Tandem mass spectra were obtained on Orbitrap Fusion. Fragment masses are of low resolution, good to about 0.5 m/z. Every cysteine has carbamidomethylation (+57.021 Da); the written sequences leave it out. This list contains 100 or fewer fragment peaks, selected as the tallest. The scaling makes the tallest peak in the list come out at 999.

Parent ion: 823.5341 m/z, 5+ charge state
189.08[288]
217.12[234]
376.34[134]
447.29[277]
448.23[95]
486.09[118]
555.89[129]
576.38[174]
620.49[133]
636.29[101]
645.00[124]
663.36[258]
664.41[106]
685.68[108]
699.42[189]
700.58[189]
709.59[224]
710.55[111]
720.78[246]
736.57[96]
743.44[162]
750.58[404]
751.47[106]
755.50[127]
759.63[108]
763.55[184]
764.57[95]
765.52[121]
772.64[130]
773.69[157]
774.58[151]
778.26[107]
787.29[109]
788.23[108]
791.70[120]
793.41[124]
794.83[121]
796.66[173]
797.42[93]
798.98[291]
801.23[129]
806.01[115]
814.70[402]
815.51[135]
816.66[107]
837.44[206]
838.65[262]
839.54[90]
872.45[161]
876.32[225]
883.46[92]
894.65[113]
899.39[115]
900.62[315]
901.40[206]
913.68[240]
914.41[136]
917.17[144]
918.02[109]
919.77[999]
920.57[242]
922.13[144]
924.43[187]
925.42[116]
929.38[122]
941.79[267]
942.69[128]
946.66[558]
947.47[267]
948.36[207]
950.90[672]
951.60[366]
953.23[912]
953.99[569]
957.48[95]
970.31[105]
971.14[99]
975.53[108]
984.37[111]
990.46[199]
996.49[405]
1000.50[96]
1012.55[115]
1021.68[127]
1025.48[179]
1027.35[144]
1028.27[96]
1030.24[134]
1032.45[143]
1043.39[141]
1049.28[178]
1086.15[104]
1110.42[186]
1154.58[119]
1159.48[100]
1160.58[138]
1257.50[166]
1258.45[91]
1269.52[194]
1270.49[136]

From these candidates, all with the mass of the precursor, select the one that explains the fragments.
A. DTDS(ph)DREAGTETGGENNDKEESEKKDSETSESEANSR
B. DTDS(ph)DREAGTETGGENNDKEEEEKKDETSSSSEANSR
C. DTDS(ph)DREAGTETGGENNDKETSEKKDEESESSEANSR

Answer: B
A count of matched b and y ions gives 22 for A, 29 for B and 25 for C.

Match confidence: high
Also possible: DT(ph)DSDREAGTETGGENNDKEEEEKKDETSSSSEANSR (very low)
Identified fragments for the leading candidate: 217.12 (b2) | 376.34 (y3) | 447.29 (y4) | 448.23 (y4 isotope) | 576.38 (y5) | 663.36 (y6) | 664.41 (y6 isotope) | 750.58 (y7) | 751.47 (y7 isotope) | 837.44 (y8) | 899.39 (b7) | 900.62 (y24 3+) | 919.77 (y25 3+) | 924.43 (y9) | 925.42 (y9 isotope) | 929.38 (b9-H3PO4) | 953.23 (y26 3+) | 970.31 (b8) | 996.49 (y27 3+) | 1021.68 (y18 2+) | 1025.48 (y10) | 1027.35 (b9) | 1028.27 (b9 isotope) | 1110.42 (b10-H2O) | 1154.58 (y11) | 1159.48 (b11-H3PO4) | 1257.50 (b11) | 1258.45 (b11 isotope) | 1269.52 (y12) | 1270.49 (y12 isotope)